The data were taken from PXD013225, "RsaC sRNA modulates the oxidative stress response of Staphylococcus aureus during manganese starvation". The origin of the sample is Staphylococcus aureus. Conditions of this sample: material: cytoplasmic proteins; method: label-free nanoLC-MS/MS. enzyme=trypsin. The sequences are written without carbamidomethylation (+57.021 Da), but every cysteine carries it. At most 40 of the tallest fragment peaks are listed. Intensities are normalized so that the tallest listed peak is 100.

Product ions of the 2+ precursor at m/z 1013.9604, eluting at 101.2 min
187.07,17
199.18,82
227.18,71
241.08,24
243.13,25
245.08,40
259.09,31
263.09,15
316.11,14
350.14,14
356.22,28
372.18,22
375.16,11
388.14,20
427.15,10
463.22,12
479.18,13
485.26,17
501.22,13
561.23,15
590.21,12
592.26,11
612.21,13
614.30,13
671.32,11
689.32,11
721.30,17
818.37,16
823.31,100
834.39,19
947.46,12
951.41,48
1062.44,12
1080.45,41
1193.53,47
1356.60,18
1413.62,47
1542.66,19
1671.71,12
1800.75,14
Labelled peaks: y2 (263.09); y5 (612.21); y7 (823.31); y8 (951.41); y9 (1080.45); y10 (1193.53); y11 (1356.60); y12 (1413.62); y13 (1542.66); y14 (1671.71); y15 (1800.75); b2 (227.18); b3 (356.22); b4 (485.26); b5 (614.30); b6 (671.32); b7 (834.39); y2-H2O (245.08); y9-H2O (1062.44); a2 (199.18); int EG (187.07); int EE-H2O (241.08); int LE (243.13); int EE (259.09); int EEG (316.11); int EGY (350.14); int LEE (372.18); int PNY (375.16); int EEE (388.14); int EGYI (463.22); int EEGY (479.18); int LEEE (501.22); int PNYGE (561.23)
Best hit: LLEEEGYIEKPNYGEED (0.99)
PTMs: none
Chemical formula: C89H131N19O35
Calculated monoisotopic mass: 2025.9055 Da
Precursor mass error: +0.4 ppm
Share of listed intensity explained: 91%
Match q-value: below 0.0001
Protein's organism: Staphylococcus aureus